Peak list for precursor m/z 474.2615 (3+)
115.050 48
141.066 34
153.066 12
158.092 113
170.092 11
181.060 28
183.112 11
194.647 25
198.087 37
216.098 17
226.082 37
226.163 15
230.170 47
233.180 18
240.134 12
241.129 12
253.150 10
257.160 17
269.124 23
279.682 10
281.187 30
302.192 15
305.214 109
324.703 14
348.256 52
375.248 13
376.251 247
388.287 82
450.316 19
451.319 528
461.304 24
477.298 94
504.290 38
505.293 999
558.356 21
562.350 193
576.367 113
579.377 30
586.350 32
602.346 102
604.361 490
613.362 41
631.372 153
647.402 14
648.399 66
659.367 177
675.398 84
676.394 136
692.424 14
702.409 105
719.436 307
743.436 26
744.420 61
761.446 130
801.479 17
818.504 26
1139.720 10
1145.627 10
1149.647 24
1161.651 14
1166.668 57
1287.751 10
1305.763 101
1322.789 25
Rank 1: [+304.2071]-AEVAS[+79.9663]QK[+304.2071] (confidence 0.99)
Modifications: a TMTpro tag on the N-terminus, phosphorylation on S5 and a TMTpro tag on K7; Chemical formula: C46[13C]14H104N11[15N]4O21P; Mass error: +0.5 ppm; Backbone bonds with an ion: 6 of 6; Protein match: Erythrocyte membrane protein band 4.1-like 2 (Epb41l2, A0A0G2K162); Species: Rattus norvegicus; Observed mass: 1419.763 Da; Residues the ladder does not order: none
Marked peaks: 451.32 (y1), 226.16 (y1^2), 579.38 (y2), 376.25 (b1), 505.29 (b2), 604.36 (b3), 675.40 (b4), 562.35 (y2-NH3), 648.40 (y3-H3PO4), 324.70 (y3-H3PO4^2), 719.44 (y4-H3PO4), 818.50 (y5-H3PO4), 586.35 (b3-H2O), 744.42 (b5-H3PO4), 348.26 (a1), 477.30 (a2), 576.37 (a3), 647.40 (a4), 305.21 (cleaved tag)

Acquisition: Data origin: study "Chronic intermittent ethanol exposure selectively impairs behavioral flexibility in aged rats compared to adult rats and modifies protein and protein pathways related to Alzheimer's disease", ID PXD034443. Sample from Rattus norvegicus. Sample conditions: material: hippocampus; time: aged (70 weeks old at start); extract: phosphopeptide enrichment; tmt mix: ethanol gavage and water gavage rats; fraction: 5. Proteins were subjected to digestion with trypsin. Instrument used: Q Exactive HF.